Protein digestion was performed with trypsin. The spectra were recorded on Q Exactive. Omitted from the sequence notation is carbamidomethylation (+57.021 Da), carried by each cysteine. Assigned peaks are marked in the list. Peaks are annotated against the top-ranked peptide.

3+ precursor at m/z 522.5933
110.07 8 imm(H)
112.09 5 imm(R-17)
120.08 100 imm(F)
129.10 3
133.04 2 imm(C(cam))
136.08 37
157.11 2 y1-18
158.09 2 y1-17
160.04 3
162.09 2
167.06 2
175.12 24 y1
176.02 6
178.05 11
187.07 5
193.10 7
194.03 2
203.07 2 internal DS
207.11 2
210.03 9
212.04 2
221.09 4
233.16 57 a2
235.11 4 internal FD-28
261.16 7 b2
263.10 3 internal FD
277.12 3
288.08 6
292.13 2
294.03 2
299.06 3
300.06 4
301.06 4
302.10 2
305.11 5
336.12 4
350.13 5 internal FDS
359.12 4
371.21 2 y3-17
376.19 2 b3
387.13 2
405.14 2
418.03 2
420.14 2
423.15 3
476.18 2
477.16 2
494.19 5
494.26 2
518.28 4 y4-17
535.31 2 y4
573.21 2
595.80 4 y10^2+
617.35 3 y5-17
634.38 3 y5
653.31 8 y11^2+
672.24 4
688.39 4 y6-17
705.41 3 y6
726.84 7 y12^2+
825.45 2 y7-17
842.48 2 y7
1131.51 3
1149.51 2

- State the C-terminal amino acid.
  The residue is arginine (R).

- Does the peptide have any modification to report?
  No.

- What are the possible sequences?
  #1 LFDSTCHAVFGRR (99%)

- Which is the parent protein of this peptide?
  Ribosomal protein L2, putative (LtaPh_0802700, A0A640KEJ0, Leishmania tarentolae), residues 313 to 325.